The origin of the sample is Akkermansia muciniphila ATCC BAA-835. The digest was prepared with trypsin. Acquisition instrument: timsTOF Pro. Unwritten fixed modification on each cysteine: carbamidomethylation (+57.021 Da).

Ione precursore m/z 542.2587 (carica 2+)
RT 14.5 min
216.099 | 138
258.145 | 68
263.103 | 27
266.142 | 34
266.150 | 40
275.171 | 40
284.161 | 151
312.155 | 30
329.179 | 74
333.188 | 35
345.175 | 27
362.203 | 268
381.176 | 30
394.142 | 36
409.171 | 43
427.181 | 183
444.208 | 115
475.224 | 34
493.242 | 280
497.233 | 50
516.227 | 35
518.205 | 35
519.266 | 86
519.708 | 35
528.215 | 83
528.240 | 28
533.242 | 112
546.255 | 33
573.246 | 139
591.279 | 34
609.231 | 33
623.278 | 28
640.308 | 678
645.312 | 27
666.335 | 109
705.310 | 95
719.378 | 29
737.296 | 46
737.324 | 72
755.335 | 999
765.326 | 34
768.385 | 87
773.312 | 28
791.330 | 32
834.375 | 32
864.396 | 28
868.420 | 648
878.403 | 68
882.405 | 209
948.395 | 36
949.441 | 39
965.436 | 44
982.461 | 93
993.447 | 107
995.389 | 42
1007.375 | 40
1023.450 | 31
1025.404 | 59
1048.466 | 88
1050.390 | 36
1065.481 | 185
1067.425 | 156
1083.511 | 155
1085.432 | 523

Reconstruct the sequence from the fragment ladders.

Precursor m/z 542.2587 at 2+ works out to 1082.503 Da neutral mass.

The y ions, taken from the C-terminus, build up from water plus a proton (19.018):
y2 275.171: +256.153 = a gap that may be K + Q (this step gives no order)
y3 362.203: +87.032 = S
y4 493.242: +131.039 = M
y5 640.308: +147.066 = F
y6 755.335: +115.027 = D
y7 868.420: +113.085 = L/I
y8 982.461: +114.041 = N
Subtracting the last y ion from MH+: 101.05 = T

For the b series, read from the N-terminus and start from a proton (1.007):
b2 216.099: +215.092 = a gap that may be N + T, or Q + S (this step gives no order)
b3 329.179: +113.080 = L/I
b4 444.208: +115.029 = D
b5 591.279: +147.071 = F

What the steps support is TNLDFMS<gap 256.153>; they leave the rest open. Leu and Ile weigh the same, so both are written L.

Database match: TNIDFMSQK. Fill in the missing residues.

Gap 256.153 -> QK (256.154)
The whole peptide comes to 1082.507 Da, against 1082.503 measured.

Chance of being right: 99%
Ion assignments:
755.34: y6
640.31: y5
868.42: y7
493.24: y4
362.20: y3
427.18: b4-NH3
1083.51: precursor
216.10: b2
444.21: b4
982.46: y8
329.18: b3
737.32: y6-H2O
258.15: y2-NH3
965.44: y8-NH3
275.17: y2
394.14: internal-DFM
591.28: b5
475.22: y4-H2O
791.33: b7-H2O
312.16: b3-NH3
623.28: y5-NH3
263.10: internal-DF
345.18: y3-NH3
Further peaks fit a co-eluting peptide: AQDTFWASR, charge 2, m/z 541.26; its peaks: y3 333.19, y4 519.27, y5 666.34, y7 882.41